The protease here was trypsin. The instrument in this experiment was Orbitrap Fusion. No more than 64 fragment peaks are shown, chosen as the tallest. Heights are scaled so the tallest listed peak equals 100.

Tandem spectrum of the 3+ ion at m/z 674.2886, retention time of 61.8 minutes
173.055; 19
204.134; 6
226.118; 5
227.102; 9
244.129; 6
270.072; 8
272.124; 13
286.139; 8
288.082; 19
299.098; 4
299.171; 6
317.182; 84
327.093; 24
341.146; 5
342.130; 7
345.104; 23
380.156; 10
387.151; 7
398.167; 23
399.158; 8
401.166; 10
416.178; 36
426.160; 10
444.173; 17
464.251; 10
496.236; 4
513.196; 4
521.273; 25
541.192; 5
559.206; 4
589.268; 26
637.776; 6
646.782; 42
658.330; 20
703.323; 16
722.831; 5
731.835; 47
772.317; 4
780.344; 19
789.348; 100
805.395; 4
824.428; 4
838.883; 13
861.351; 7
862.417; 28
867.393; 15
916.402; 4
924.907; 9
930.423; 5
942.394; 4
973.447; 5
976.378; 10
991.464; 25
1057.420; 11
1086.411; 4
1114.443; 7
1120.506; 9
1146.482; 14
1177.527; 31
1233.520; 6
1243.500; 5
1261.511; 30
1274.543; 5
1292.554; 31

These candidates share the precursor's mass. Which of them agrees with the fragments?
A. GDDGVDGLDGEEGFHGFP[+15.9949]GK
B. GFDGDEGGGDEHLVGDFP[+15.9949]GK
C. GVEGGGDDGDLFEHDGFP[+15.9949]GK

Which one? A, GDDGVDGLDGEEGFHGFP[+15.9949]GK. Compare the matched b and y ions: 25 for A, 3 for B and 5 for C.

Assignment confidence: 0.90
Peak annotations: 173.055 [b2], 204.134 [y2], 270.072 [b3-H2O], 272.124 [int. DGV], 286.139 [int. DGL], 288.082 [b3], 299.171 [y3-H2O], 317.182 [y3], 327.093 [b4-H2O], 345.104 [b4], 387.151 [int. DDGV], 401.166 [int. DGLD], 416.178 [a5], 426.160 [b5-H2O], 444.173 [b5], 464.251 [y4], 496.236 [y9^2], 521.273 [y5], 541.192 [b6-H2O], 559.206 [b6], 589.268 [y11^2], 637.776 [y12-H2O^2], 646.782 [y12^2], 658.330 [y6], 703.323 [y13^2], 722.831 [y14-H2O^2], 731.835 [y14^2], 780.344 [y15-H2O^2], 789.348 [y15^2], 805.395 [y7], 838.883 [y16^2], 862.417 [y8], 867.393 [y17^2], 924.907 [y18^2], 973.447 [y9-H2O], 991.464 [y9], 1120.506 [y10], 1177.527 [y11], 1274.543 [y12-H2O], 1292.554 [y12]